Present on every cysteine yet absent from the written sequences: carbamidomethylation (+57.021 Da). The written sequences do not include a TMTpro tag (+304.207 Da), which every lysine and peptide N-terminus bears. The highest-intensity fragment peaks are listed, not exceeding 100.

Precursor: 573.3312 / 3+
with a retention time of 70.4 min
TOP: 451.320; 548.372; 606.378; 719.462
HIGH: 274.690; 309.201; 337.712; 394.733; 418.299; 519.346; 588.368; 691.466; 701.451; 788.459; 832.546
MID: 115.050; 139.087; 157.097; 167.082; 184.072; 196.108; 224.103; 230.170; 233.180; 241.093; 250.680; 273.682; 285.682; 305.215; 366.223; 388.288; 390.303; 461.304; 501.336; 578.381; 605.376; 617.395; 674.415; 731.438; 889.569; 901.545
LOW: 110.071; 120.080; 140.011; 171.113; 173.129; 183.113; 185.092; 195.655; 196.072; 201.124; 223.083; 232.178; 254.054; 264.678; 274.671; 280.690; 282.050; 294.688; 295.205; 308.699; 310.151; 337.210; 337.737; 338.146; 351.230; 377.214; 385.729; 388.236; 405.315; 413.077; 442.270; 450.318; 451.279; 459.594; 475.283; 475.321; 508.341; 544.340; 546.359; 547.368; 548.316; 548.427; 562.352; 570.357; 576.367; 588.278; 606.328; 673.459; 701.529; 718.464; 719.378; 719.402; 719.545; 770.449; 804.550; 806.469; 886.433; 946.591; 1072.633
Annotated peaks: 451.32 [y1]; 548.37 [y2]; 274.69 [y2^2+]; 886.43 [y6]; 418.30 [b1]; 519.35 [b2]; 606.38 [b3]; 719.46 [b4]; 832.55 [b5]; 889.57 [b6]; 946.59 [b7]; 617.40 [y3-98]; 309.20 [y3-98^2+]; 674.42 [y4-98]; 337.71 [y4-98^2+]; 731.44 [y5-98]; 366.22 [y5-98^2+]; 788.46 [y6-98]; 394.73 [y6-98^2+]; 901.55 [y7-98]; 451.28 [y7-98^2+]; 501.34 [b2-18]; 588.37 [b3-18]; 701.45 [b4-18]; 1072.63 [b9-98]; 390.30 [a1]; 578.38 [a3]; 691.47 [a4]; 804.55 [a5]; 115.05 [int. GG]; 171.11 [int. LG]; 173.13 [int. SL-28]; 183.11 [int. SL-18]; 201.12 [int. SL]; 282.05 [int. GGS(+79.97)]; 305.22 [tag ion]
What it could be: {"ITSLLGGGS(+79.97)PK": "almost certain"}
Modifications: phosphorylation on S9 | Formula: C61[13C]14H131N14[15N]4O24P | Mass error: +2.6 ppm | Backbone bonds with an ion: 9 of 10 | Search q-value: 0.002 | Precursor neutral mass: 1716.972 Da

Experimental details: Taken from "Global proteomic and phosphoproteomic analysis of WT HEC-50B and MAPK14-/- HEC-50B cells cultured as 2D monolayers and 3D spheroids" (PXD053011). Organism(s): Homo sapiens. Sample details: strain: HEC-50B; material: cells; time: 12 days culture; extract: phosphopeptides (Fe-NTA enrichment); mixed conditions: wild type and MAPK14 knockout, 2D monolayer and 3D spheroid; fraction: 3. The protease here was trypsin. Fragmentation: HCD; instrument: Orbitrap Exploris 480.